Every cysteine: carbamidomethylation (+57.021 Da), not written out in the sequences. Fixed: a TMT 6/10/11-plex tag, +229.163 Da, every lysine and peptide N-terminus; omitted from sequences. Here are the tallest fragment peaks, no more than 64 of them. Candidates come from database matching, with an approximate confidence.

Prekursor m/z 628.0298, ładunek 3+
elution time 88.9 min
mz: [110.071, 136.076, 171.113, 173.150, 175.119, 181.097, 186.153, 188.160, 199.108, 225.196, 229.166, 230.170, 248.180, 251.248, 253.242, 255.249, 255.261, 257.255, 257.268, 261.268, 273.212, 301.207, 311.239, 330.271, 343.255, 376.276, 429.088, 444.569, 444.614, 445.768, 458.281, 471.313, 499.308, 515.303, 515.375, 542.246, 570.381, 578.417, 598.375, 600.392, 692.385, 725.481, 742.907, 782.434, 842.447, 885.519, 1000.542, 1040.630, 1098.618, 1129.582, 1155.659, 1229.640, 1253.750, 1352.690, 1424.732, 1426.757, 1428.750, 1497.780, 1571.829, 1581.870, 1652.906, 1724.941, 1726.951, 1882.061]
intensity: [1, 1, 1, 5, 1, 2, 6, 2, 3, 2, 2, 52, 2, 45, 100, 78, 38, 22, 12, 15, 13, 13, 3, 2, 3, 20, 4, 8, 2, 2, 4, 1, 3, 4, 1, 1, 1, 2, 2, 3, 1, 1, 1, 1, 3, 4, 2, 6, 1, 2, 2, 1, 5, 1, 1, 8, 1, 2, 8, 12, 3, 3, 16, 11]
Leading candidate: APTVEDCFKK
Estimated confidence: fairly confident
Modified residues: only the fixed ones; Mass error: +2.0 ppm; Explained intensity: 25%; Bond coverage: 7 of 9; Protein's organism: Cyprinodon variegatus; Measured neutral mass: 1881.068 Da
Fragment matches: 376.276 y1; 1040.630 y4; 1155.659 y5; 692.385 y7 2+; 742.907 y8 2+; 1581.870 y9; 301.207 b1; 499.308 b3; 598.375 b4; 842.447 b6; 782.434 y9-H2O 2+; 273.212 a1; 471.313 a3; 570.381 a4; 1882.061 prec; 230.170 cleaved tag

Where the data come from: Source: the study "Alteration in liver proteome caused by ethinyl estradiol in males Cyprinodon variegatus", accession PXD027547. The sample was prepared from Cyprinodon variegatus. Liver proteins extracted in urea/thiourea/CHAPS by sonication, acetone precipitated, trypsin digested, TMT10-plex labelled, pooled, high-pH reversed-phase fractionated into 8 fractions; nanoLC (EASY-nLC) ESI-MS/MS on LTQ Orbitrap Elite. The sample: run type: fraction series; material: liver; sex: male; TMT mix: 5 ethinyl estradiol 100 ng/L pools and 5 solvent control (DMSO) pools; time: 7 days exposure. Peptides were produced with trypsin as the protease. What were the spectra measured on? LTQ Orbitrap Elite.